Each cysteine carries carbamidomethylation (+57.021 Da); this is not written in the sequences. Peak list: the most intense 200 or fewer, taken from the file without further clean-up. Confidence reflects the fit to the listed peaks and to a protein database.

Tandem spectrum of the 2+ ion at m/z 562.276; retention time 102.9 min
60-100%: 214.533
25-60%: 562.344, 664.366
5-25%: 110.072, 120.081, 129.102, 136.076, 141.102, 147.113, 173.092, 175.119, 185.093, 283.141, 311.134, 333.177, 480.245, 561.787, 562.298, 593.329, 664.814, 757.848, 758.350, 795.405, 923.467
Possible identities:
1. EAGAMALFGEK (0.99)
Modifications: none | Calculated monoisotopic mass: 1122.5379 Da | Explained intensity: 37% | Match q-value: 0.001 | Residues whose order the peaks leave open: E1-A2, G3-A4, G9-E10
Assigned peaks:
mz,ion
147.113,y1+
333.177,y3+
480.245,y4+
593.329,y5+
664.366,y6+
795.405,y7+
923.467,y9+
129.102,y1-H2O+
311.134,b4-H2O+
173.092,a2+
120.081,immonium F

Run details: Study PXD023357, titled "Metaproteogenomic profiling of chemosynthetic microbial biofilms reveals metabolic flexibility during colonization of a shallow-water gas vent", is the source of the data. Experimental condition: organism: microbial mat metagenome (Epsilon- and Gammaproteobacteria); material: filamentous microbial biofilm; setting: shallow-water marine gas vent, about 3 m depth; extract: total protein, Laemmli buffer and urea, in-gel trypsin digest; method: label-free nanoLC-MS/MS, C18, Q Exactive HF, data-dependent acquisition. The digestion used trypsin.